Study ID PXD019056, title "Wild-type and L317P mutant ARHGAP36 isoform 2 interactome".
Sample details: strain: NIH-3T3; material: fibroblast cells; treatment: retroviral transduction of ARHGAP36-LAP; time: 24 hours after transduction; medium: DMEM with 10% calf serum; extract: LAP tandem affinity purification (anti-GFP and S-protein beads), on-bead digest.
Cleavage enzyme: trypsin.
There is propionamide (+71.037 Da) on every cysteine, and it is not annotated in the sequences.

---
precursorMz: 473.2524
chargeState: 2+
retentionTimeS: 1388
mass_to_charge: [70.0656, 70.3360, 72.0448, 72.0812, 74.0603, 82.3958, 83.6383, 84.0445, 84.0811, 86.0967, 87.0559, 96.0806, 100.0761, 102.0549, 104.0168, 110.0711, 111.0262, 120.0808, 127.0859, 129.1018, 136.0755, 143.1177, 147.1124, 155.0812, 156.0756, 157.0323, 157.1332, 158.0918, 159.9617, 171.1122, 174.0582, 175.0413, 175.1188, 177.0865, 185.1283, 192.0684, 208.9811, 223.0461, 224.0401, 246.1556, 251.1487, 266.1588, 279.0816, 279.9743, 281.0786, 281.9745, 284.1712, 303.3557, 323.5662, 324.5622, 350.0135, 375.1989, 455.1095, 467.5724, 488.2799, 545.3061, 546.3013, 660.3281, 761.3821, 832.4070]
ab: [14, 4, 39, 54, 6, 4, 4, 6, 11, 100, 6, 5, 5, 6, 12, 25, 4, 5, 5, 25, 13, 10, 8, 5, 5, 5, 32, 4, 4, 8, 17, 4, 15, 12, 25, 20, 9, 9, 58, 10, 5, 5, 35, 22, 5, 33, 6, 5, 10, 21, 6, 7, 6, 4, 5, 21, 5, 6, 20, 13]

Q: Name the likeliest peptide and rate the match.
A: IATDGIEAR
Estimated confidence: 99%
Other possibilities: none

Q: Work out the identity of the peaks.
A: 74.0603: immonium T, 84.0445: immonium E-H2O, 86.0967: immonium L/I, 102.0549: immonium E, 157.1332: a2, 158.0918: y1-NH3, 175.1188: y1, 185.1283: b2, 246.1556: y2, 375.1989: y3, 488.2799: y4, 545.3061: y5, 660.3281: y6, 761.3821: y7, 832.4070: y8

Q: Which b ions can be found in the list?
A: b2.